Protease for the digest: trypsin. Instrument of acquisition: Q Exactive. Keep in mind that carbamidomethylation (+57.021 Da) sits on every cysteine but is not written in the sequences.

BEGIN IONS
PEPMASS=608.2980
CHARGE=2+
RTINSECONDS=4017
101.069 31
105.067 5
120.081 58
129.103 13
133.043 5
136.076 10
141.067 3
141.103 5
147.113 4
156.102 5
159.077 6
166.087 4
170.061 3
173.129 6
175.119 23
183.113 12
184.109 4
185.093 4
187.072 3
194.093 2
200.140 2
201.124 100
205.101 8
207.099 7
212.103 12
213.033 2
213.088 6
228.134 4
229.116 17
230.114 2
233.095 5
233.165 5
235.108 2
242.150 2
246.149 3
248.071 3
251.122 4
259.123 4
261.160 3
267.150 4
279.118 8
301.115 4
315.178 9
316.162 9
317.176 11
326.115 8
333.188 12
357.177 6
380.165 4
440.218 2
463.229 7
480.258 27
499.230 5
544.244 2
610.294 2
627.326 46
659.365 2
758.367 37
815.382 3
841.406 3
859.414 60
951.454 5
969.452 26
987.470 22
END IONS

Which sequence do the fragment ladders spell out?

The neutral mass calculated from the precursor m/z 608.2980 and charge 2+ is 1214.581 Da.

y series read C-terminus first; origin at water plus a proton (19.018):
y1 175.119: +156.101 = R
y3 333.188: +158.069 = a gap consistent with A + S, or G + T
y4 480.258: +147.070 = F
y5 627.326: +147.068 = F
y6 758.367: +131.041 = M
y7 859.414: +101.047 = T
y8 987.470: +128.056 = Q
Spacing between the final y ion and MH+: 228.12 = a gap consistent with D + L/I, or E + V

The b series is read from the N-terminus and starts from a proton (1.007):
b2 229.116: +228.109 = a gap consistent with D + L/I, or E + V, or M + P
b3 357.177: +128.061 = Q

That gives [228.109 Da]QTMFF[158.069 Da]R; these steps do not settle the rest.

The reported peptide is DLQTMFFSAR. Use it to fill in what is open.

- DL: calculated 228.111, observed 228.109
- SA: calculated 158.069, observed 158.069
The peptide's calculated mass is 1214.575 Da.

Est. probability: 99%
Fragment annotation: Imm-F (120.081); int. SA-H2O (141.067); int. SA (159.077); y1 (175.119); a2 (201.124); int. TM-CO (205.101); int. QT-H2O (212.103); b2 (229.116); int. QT (230.114); int. TM (233.095); int. FS (235.108); int. LQ (242.150); int. MF-CO (251.122); int. MF (279.118); y3-H2O (315.178); y3-NH3 (316.162); y3 (333.188); b3 (357.177); int. TMF (380.165); b4-H2O (440.218); y4-NH3 (463.229); y4 (480.258); y5-NH3 (610.294); y5 (627.326); y6 (758.367); y7-H2O (841.406); y7 (859.414); y8 (987.470)